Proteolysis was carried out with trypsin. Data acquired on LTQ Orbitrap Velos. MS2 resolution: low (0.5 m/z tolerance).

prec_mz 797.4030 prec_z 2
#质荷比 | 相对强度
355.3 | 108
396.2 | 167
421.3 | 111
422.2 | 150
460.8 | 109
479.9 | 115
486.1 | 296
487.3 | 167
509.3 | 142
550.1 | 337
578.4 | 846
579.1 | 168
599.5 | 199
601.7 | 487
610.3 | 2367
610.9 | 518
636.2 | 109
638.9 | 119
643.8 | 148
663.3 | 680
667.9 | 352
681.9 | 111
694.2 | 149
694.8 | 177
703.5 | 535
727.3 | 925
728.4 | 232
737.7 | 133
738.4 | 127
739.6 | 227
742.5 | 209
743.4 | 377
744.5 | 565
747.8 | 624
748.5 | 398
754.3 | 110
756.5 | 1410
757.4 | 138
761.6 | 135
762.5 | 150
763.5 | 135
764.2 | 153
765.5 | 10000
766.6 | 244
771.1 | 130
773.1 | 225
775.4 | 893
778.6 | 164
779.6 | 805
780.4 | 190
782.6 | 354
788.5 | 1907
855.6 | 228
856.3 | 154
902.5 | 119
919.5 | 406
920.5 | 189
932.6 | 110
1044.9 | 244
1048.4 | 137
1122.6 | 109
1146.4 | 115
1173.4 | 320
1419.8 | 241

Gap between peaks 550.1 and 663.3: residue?
gap=113.2; residue=leucine or isoleucine (L/I); residue mass=113.1

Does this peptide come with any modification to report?
Yep: oxidation on M12.

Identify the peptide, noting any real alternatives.
TSADGNEKKIEM(+15.99)VR (confidence 99%)

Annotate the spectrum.
550.1 (y(4)) | 663.3 (y(5) +I) | 919.5 (y(7) +KK) | 610.3 (y(10)++ +GNE) | 667.9 (y(11)++ +D) | 703.5 (y(12)++ +A) | 1173.4 (b(11)) | 1419.8 (b(13) +M(+15.99)V) | 578.4 (b(11)-H2O++) | 775.4 (a(8)) | 788.5 (precursor-H2O++) | 920.5 (y(7) M+1)

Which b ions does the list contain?
b11 and b13.

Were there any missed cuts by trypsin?
missed=2; after K8 and K9.